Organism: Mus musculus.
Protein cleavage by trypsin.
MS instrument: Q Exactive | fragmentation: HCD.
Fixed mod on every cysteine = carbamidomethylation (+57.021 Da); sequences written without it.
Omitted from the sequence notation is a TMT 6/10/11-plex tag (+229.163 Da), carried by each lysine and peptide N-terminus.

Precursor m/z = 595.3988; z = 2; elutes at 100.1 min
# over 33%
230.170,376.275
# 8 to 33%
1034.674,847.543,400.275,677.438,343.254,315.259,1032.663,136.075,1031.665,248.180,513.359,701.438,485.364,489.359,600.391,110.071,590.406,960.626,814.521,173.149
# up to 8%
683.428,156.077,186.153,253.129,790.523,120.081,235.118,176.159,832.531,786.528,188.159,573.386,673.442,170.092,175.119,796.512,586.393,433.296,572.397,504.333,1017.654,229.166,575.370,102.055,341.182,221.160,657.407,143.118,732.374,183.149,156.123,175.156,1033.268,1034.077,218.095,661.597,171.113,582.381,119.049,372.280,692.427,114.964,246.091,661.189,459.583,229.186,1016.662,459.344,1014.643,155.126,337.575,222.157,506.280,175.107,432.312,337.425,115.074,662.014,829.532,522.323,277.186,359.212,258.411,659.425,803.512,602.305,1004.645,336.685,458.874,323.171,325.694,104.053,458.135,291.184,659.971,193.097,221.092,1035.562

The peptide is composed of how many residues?
It contains 7 residues.

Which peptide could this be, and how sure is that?
LGISTIK
Confidence in the match: very strong, 99%

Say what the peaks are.
  376.275 y1
  489.359 y2
  590.406 y3
  677.438 y4
  790.523 y5
  847.543 y6
  343.254 b1
  400.275 b2
  513.359 b3
  600.391 b4
  701.438 b5
  814.521 b6
  572.397 y3-18
  659.425 y4-18
  829.532 y6-18
  582.381 b4-18
  683.428 b5-18
  796.512 b6-18
  315.259 a1
  372.280 a2
  485.364 a3
  673.442 a5
  786.528 a6
  586.393 parent-18(2+)
  143.118 internal GI-28
  171.113 internal GI
  230.170 tag ion

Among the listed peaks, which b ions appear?
b1, b2, b3, b4, b5 and b6.